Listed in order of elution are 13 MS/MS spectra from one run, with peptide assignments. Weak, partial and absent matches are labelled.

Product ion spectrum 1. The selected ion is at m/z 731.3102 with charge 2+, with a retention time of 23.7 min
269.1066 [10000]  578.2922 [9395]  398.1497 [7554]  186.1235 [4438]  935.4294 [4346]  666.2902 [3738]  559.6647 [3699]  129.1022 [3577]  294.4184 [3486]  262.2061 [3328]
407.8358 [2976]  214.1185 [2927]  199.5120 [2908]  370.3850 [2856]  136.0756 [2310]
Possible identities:
* MHEEPEMPNYGK 0.90
Backbone bonds with an ion: 4 of 11; Observed mass: 1460.606 Da; Residues the ladder does not order: M1-H2, P5-M7, P8-K12
Fragment annotation: 578.2922 = y5 | 935.4294 = y8 | 269.1066 = b2 | 398.1497 = b3 | 129.1022 = y1-H2O | 186.1235 = y2-H2O | 136.0756 = immonium Y

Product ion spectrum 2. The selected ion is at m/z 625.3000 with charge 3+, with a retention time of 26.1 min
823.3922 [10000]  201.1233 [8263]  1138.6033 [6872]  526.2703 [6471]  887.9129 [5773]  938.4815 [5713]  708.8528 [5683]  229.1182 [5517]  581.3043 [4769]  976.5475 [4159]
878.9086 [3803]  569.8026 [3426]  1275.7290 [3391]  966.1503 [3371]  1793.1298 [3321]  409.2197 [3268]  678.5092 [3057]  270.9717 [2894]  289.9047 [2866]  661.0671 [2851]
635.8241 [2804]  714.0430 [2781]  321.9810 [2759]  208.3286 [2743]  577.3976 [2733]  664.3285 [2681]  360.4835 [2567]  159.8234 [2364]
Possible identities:
* VEGGDFMSITGERNPHK 0.90
Backbone bonds with an ion: 5 of 16; Observed mass: 1872.878 Da; Residues the ladder does not order: G3-D5, F6-M7, S8-I9, T10-K17
Fragment annotation: 938.4815 = y8 | 1138.6033 = y10 | 569.8026 = y10(2+) | 708.8528 = y12(2+) | 823.3922 = y15(2+) | 887.9129 = y16(2+) | 229.1182 = b2 | 878.9086 = y16-H2O(2+) | 201.1233 = a2

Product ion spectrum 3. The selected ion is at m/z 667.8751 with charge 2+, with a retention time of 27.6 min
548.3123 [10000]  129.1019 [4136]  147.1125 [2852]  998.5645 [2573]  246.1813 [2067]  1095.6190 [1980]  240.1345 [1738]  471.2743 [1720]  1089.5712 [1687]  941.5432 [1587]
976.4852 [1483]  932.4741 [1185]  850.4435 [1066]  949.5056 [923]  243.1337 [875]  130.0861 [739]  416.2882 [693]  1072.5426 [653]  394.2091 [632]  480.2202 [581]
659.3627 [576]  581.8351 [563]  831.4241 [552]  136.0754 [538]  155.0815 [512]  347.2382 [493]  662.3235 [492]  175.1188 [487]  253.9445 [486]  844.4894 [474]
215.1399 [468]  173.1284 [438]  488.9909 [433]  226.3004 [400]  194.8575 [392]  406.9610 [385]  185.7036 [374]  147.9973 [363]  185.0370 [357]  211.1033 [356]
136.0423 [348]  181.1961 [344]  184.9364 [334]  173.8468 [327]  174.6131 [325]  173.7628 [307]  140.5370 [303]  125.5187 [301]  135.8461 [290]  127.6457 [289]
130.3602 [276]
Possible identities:
* [-17.0265]-QKPGPNNSLGLVK 0.99
Backbone bonds with an ion: 8 of 12; Observed mass: 1333.736 Da; Residues the ladder does not order: Q1-K2, N6-L9
Fragment annotation: 147.1125 = y1 | 246.1813 = y2 | 416.2882 = y4 | 844.4894 = y8 | 941.5432 = y9 | 471.2743 = y9(2+) | 998.5645 = y10 | 1095.6190 = y11 | 548.3123 = y11(2+) | 240.1345 = b2 | 394.2091 = b4 | 976.4852 = b10 | 1089.5712 = b11 | 129.1019 = y1-H2O | 130.0861 = y1-NH3 | 1072.5426 = b11-NH3 | 659.3627 = precursor-NH3(2+) | 155.0815 = internal-PG | 480.2202 = internal-PGPNN

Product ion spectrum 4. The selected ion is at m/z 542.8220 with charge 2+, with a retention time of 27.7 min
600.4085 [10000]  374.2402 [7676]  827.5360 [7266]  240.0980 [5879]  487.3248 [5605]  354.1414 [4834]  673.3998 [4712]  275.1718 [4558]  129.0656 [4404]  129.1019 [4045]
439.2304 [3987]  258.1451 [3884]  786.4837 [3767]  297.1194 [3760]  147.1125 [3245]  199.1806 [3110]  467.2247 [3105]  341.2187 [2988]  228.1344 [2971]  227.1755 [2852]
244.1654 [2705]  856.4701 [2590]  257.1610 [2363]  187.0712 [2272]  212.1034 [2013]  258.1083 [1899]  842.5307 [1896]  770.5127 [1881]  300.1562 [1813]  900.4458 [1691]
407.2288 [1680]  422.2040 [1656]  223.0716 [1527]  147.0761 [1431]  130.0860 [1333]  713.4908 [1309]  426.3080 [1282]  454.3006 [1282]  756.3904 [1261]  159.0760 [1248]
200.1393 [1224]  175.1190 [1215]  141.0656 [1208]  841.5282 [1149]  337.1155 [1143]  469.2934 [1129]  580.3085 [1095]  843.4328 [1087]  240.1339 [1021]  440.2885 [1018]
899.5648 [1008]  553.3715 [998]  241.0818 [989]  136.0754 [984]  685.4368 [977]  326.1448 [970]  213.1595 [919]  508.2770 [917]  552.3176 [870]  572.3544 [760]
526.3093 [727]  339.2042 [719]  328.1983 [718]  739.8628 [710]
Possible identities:
* EQGGIIIVQK 0.99
Backbone bonds with an ion: 8 of 9; Observed mass: 1083.629 Da; Residues the ladder does not order: E1-Q2
Fragment annotation: 147.1125 = y1 | 275.1718 = y2 | 374.2402 = y3 | 487.3248 = y4 | 600.4085 = y5 | 713.4908 = y6 | 770.5127 = y7 | 827.5360 = y8 | 258.1083 = b2 | 129.1019 = y1-H2O | 130.0860 = y1-NH3 | 257.1610 = y2-H2O | 258.1451 = y2-NH3 | 240.0980 = b2-H2O | 241.0818 = b2-NH3 | 297.1194 = b3-H2O | 354.1414 = b4-H2O | 467.2247 = b5-H2O | 580.3085 = b6-H2O | 199.1806 = internal-II-CO | 200.1393 = internal-VQ-CO | 213.1595 = internal-IV | 227.1755 = internal-II | 228.1344 = internal-VQ | 341.2187 = internal-IVQ | 454.3006 = internal-IIVQ
Likely co-fragmented peptide: DALIEQLKR (2+, m/z 543.32): 175.1190 = y1 | 187.0712 = b2 | 300.1562 = b3 | 673.3998 = y5 | 786.4837 = y6 | 899.5648 = y7

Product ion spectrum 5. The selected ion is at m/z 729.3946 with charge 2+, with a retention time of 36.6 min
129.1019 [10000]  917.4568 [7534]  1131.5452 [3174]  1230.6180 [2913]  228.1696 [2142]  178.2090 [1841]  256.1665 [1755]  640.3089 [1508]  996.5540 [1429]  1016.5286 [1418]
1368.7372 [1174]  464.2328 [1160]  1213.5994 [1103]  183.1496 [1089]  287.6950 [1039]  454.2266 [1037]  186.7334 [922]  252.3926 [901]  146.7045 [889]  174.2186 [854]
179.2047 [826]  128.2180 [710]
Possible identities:
* VKVDVPNLEWMK 0.90
Backbone bonds with an ion: 5 of 11; Observed mass: 1456.775 Da; Residues the ladder does not order: V1-K2, P6-E9, W10-K12
Fragment annotation: 464.2328 = y3 | 917.4568 = y7 | 1016.5286 = y8 | 1131.5452 = y9 | 1230.6180 = y10 | 228.1696 = b2 | 129.1019 = y1-H2O | 1213.5994 = y10-NH3 | 454.2266 = internal-PNLE | 640.3089 = internal-PNLEW

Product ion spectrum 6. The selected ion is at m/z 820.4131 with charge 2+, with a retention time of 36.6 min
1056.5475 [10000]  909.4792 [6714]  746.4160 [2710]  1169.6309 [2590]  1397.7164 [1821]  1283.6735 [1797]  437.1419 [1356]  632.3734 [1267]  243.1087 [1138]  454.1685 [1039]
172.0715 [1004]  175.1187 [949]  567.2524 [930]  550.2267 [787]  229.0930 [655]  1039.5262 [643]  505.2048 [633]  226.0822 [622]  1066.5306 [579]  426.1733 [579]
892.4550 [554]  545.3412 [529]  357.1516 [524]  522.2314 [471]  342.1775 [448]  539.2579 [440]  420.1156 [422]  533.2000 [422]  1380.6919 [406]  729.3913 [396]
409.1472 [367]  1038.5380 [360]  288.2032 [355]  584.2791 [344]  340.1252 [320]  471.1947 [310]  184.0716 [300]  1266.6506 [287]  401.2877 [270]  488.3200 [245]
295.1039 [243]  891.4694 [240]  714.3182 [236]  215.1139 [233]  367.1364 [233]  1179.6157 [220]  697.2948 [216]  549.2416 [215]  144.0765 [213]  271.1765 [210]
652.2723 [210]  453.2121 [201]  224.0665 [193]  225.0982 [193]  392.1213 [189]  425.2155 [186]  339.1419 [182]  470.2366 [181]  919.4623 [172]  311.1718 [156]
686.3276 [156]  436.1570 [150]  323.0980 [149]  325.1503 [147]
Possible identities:
* NGANNLFYNSGSLIR 0.99
Backbone bonds with an ion: 13 of 14; Observed mass: 1638.812 Da; Residues the ladder does not order: N1-G2
Fragment annotation: 175.1187 = y1 | 288.2032 = y2 | 401.2877 = y3 | 488.3200 = y4 | 545.3412 = y5 | 632.3734 = y6 | 746.4160 = y7 | 909.4792 = y8 | 1056.5475 = y9 | 1169.6309 = y10 | 1283.6735 = y11 | 1397.7164 = y12 | 172.0715 = b2 | 243.1087 = b3 | 357.1516 = b4 | 471.1947 = b5 | 584.2791 = b6 | 271.1765 = y2-NH3 | 729.3913 = y7-NH3 | 891.4694 = y8-H2O | 892.4550 = y8-NH3 | 1038.5380 = y9-H2O | 1039.5262 = y9-NH3 | 1266.6506 = y11-NH3 | 1380.6919 = y12-NH3 | 225.0982 = b3-H2O | 226.0822 = b3-NH3 | 339.1419 = b4-H2O | 340.1252 = b4-NH3 | 454.1685 = b5-NH3 | 567.2524 = b6-NH3 | 714.3182 = b7-NH3 | 144.0765 = a2 | 215.1139 = a3 | 229.0930 = internal-NN | 342.1775 = internal-NNL

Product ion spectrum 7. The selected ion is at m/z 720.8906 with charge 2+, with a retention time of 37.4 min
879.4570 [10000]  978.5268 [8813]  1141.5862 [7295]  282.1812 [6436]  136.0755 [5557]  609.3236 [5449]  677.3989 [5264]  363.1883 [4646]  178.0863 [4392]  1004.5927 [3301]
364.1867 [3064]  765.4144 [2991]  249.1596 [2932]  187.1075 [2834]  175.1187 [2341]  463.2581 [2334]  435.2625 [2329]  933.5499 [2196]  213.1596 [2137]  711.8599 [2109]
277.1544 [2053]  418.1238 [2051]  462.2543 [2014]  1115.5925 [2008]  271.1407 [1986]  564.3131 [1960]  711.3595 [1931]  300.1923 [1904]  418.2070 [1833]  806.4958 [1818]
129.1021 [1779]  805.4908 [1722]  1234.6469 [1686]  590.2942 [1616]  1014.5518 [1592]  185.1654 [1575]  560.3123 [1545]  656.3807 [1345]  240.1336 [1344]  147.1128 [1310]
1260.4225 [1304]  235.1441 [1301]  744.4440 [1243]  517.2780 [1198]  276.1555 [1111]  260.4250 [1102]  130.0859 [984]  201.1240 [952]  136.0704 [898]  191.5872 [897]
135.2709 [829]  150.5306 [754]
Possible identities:
* VSLYVNGVFVSEK 0.99
Backbone bonds with an ion: 10 of 12; Observed mass: 1439.767 Da; Residues the ladder does not order: V1-S2, G7-V8
Fragment annotation: 147.1128 = y1 | 276.1555 = y2 | 363.1883 = y3 | 462.2543 = y4 | 609.3236 = y5 | 765.4144 = y7 | 879.4570 = y8 | 978.5268 = y9 | 1141.5862 = y10 | 187.1075 = b2 | 300.1923 = b3 | 463.2581 = b4 | 129.1021 = y1-H2O | 130.0859 = y1-NH3 | 282.1812 = b3-H2O | 435.2625 = a4 | 201.1240 = internal-SL | 249.1596 = internal-LY-CO | 271.1407 = internal-VNG | 277.1544 = internal-LY | 364.1867 = internal-SLY | 418.2070 = internal-NGVF | 136.0755 = immonium Y

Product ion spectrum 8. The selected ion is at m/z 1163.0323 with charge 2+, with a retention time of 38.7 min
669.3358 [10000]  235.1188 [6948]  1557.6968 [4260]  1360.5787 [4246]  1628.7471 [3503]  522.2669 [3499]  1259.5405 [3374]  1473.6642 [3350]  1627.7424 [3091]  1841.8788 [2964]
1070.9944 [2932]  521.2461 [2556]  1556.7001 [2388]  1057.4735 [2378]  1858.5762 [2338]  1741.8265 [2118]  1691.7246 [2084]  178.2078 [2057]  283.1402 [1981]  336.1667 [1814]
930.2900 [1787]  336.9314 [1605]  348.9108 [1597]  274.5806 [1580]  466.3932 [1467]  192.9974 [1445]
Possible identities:
* NAPHTLAM[+15.9949]LTSDSWDFPYSR 0.90
Backbone bonds with an ion: 9 of 19; Observed mass: 2324.050 Da; Residues the ladder does not order: N1-P3, H4-T5, A7-M8, S11-D12, S13-D15, P17-R20
Fragment annotation: 522.2669 = y4 | 669.3358 = y5 | 1057.4735 = y8 | 1259.5405 = y10 | 1360.5787 = y11 | 1473.6642 = y12 | 1691.7246 = y14 | 283.1402 = b3 | 521.2461 = b5 | 1556.7001 = y13-CH4SO | 1627.7424 = y14-CH4SO | 1841.8788 = y16-CH4SO | 235.1188 = internal-PH | 336.1667 = internal-PHT | 1557.6968 = y13-CH4SO M+1 | 1628.7471 = y14-CH4SO M+1

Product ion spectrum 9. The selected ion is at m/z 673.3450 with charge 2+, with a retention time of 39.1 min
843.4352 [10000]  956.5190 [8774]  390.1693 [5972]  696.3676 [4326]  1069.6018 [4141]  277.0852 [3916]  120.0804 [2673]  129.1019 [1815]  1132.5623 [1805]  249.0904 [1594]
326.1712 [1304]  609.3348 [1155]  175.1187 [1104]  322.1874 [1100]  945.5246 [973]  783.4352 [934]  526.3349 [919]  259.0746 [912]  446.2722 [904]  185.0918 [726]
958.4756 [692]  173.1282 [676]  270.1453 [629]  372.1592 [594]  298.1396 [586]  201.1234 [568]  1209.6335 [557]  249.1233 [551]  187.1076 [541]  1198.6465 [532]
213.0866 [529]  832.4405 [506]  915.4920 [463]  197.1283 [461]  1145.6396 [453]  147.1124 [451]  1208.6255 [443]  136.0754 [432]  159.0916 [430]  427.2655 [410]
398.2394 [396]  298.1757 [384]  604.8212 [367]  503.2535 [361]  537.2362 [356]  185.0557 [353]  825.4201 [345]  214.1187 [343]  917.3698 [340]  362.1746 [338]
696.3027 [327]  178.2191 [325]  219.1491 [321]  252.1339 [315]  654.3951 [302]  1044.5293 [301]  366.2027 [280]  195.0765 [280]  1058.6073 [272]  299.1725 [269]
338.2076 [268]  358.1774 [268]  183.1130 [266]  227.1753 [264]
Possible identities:
* M[+15.9949]ELLFSYGTLR 0.99
Backbone bonds with an ion: 8 of 10; Observed mass: 1344.675 Da; Residues the ladder does not order: G8-L10
Fragment annotation: 175.1187 = y1 | 446.2722 = y4 | 609.3348 = y5 | 696.3676 = y6 | 843.4352 = y7 | 956.5190 = y8 | 1069.6018 = y9 | 1198.6465 = y10 | 277.0852 = b2 | 390.1693 = b3 | 503.2535 = b4 | 825.4201 = y7-H2O | 213.0866 = b2-CH4SO | 259.0746 = b2-H2O | 326.1712 = b3-CH4SO | 372.1592 = b3-H2O | 249.0904 = a2 | 362.1746 = a3 | 227.1753 = internal-LL | 120.0804 = immonium F | 136.0754 = immonium Y
Likely co-fragmented peptide: LSSIINTDELLK (2+, m/z 673.38): 147.1124 = y1 | 201.1234 = b2 | 832.4405 = y7 | 945.5246 = y8 | 1058.6073 = y9 | 1145.6396 = y10

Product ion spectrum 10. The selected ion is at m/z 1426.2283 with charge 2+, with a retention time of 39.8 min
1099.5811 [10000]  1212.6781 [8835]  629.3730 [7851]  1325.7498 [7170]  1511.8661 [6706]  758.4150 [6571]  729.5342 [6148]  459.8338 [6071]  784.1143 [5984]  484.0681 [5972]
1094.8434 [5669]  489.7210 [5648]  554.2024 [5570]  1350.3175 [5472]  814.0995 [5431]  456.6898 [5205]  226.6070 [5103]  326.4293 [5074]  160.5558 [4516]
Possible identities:
* GVEITSEVADSDHSVILNQVENGVAIR 0.60
Observed mass: 2850.442 Da
Fragment annotation: 629.3730 = y6 | 758.4150 = y7 | 1099.5811 = y10 | 1212.6781 = y11 | 1325.7498 = y12 | 1511.8661 = y14

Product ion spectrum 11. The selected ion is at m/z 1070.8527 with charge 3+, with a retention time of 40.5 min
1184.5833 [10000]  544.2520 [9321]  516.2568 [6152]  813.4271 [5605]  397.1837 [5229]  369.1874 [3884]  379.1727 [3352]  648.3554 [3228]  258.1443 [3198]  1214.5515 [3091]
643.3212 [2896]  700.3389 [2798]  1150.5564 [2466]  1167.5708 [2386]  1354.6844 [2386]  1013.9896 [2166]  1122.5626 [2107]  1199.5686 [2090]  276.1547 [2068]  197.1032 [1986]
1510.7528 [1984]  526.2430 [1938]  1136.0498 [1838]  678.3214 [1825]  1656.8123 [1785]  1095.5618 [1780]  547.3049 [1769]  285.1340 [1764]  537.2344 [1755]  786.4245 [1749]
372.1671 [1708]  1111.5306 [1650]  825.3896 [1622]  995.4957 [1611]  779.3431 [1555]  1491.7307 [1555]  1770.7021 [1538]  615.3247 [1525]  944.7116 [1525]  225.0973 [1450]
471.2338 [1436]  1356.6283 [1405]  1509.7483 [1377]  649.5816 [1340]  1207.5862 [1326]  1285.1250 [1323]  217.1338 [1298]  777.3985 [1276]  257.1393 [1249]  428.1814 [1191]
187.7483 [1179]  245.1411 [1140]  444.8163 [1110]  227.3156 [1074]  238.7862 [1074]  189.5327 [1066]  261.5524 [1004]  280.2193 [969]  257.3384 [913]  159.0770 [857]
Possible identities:
* ATSHFVGLPDSQIHFM[+15.9949]ELPFYETGTIEK 0.90
Backbone bonds with an ion: 11 of 27; Observed mass: 3209.536 Da; Residues the ladder does not order: A1-H4, P9-L18, P19-F20, G24-I26, E27-K28
Fragment annotation: 276.1547 = y2 | 547.3049 = y5 | 648.3554 = y6 | 777.3985 = y7 | 1184.5833 = y10 | 1199.5686 = y20(2+) | 397.1837 = b4 | 544.2520 = b5 | 643.3212 = b6 | 700.3389 = b7 | 813.4271 = b8 | 1013.9896 = b18(2+) | 1136.0498 = b20(2+) | 258.1443 = y2-H2O | 1509.7483 = y13-CH4SO | 1656.8123 = y14-CH4SO | 1167.5708 = y20-CH4SO(2+) | 379.1727 = b4-H2O | 526.2430 = b5-H2O | 369.1874 = a4 | 516.2568 = a5 | 615.3247 = a6 | 159.0770 = internal-TG | 197.1032 = internal-SH-CO | 225.0973 = internal-SH | 257.1393 = internal-HF-CO | 285.1340 = internal-HF | 372.1671 = internal-SHF | 428.1814 = internal-PDSQ | 471.2338 = internal-SHFV | 537.2344 = internal-FM[+15.9949]EL | 678.3214 = internal-PDSQIH | 1510.7528 = y13-CH4SO M+1

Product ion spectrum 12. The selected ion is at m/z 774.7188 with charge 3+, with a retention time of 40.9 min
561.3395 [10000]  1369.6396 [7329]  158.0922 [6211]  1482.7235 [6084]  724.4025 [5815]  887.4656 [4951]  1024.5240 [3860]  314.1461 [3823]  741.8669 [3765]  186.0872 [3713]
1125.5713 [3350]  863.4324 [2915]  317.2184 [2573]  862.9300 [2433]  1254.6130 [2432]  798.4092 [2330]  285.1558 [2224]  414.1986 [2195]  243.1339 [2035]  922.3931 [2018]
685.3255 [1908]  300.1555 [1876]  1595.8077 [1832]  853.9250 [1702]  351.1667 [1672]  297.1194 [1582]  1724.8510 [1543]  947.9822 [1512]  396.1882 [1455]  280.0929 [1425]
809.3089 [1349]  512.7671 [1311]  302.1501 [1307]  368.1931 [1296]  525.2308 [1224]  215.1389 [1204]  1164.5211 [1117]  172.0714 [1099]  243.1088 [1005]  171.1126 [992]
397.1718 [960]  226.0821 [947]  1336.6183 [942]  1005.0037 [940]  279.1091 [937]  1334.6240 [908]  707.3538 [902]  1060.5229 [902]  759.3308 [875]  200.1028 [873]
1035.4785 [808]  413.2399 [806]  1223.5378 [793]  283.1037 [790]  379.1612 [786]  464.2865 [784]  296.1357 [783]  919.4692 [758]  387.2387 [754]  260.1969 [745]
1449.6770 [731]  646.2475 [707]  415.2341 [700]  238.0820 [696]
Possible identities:
* NAQNGLEIIDETHYYPFGLK 0.99
Backbone bonds with an ion: 17 of 19; Observed mass: 2321.135 Da; Residues the ladder does not order: N1-A2, L19-K20
Fragment annotation: 260.1969 = y2 | 317.2184 = y3 | 464.2865 = y4 | 561.3395 = y5 | 724.4025 = y6 | 887.4656 = y7 | 1024.5240 = y8 | 512.7671 = y8(2+) | 1125.5713 = y9 | 1254.6130 = y10 | 1369.6396 = y11 | 685.3255 = y11(2+) | 1482.7235 = y12 | 741.8669 = y12(2+) | 1595.8077 = y13 | 798.4092 = y13(2+) | 1724.8510 = y14 | 862.9300 = y14(2+) | 919.4692 = y15(2+) | 947.9822 = y16(2+) | 1005.0037 = y17(2+) | 186.0872 = b2 | 314.1461 = b3 | 853.9250 = y14-H2O(2+) | 1060.5229 = y18-NH3(2+) | 296.1357 = b3-H2O | 297.1194 = b3-NH3 | 158.0922 = a2 | 171.1126 = internal-GL | 172.0714 = internal-NG | 200.1028 = internal-AQ | 215.1389 = internal-LE-CO | 243.1088 = internal-QN | 243.1339 = internal-LE | 285.1558 = internal-NGL | 300.1555 = internal-GLE | 302.1501 = internal-PFG | 413.2399 = internal-GLEI | 414.1986 = internal-NGLE | 415.2341 = internal-PFGL | 863.4324 = y14(2+) M+1

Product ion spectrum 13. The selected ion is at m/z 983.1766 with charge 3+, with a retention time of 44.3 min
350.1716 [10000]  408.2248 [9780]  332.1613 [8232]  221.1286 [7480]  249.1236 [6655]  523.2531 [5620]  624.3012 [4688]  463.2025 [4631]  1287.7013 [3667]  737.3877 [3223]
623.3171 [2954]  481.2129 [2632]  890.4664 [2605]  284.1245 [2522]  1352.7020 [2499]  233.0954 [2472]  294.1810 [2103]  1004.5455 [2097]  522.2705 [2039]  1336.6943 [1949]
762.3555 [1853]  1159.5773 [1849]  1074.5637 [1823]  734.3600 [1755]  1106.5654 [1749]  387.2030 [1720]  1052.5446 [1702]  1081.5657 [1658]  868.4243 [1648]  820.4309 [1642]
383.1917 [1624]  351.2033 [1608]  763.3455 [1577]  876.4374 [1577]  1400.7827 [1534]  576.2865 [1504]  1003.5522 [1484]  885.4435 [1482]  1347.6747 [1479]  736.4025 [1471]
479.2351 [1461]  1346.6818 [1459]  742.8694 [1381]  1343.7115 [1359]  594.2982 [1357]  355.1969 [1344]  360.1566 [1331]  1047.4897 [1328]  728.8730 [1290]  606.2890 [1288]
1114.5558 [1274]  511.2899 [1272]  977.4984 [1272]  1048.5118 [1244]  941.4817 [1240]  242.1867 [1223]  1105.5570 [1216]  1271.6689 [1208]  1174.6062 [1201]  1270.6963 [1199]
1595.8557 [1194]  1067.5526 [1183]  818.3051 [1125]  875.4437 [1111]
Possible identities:
* TFTMIKPDAVANGHIGNILAM[+15.9949]ITNGGFK 0.90
Backbone bonds with an ion: 12 of 27; Observed mass: 2946.508 Da; Residues the ladder does not order: T1-F2, K6-G13, H14-I18, L19-M21, F27-K28
Fragment annotation: 294.1810 = y2 | 351.2033 = y3 | 408.2248 = y4 | 522.2705 = y5 | 623.3171 = y6 | 736.4025 = y7 | 1067.5526 = y10 | 249.1236 = b2 | 350.1716 = b3 | 481.2129 = b4 | 594.2982 = b5 | 1346.6818 = b13 | 1106.5654 = b21(2+) | 606.2890 = y6-NH3 | 1003.5522 = y10-CH4SO | 1287.7013 = y13-CH4SO | 332.1613 = b3-H2O | 463.2025 = b4-H2O | 576.2865 = b5-H2O | 875.4437 = b17-H2O(2+) | 221.1286 = a2 | 977.4984 = precursor-NH3(3+) | 233.0954 = internal-TM | 242.1867 = internal-IK | 284.1245 = internal-PDA | 383.1917 = internal-PDAV | 1347.6747 = b13 M+1

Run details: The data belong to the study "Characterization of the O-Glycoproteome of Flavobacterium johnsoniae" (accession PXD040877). The specimen is from Flavobacterium johnsoniae UW101. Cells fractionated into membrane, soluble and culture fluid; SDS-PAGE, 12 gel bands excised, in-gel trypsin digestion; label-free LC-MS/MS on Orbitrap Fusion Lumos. Sample details: strain: UW101; extract: SDS-PAGE gel bands, trypsin digest. Proteins were digested with trypsin. The instrument in this experiment was Orbitrap Fusion Lumos.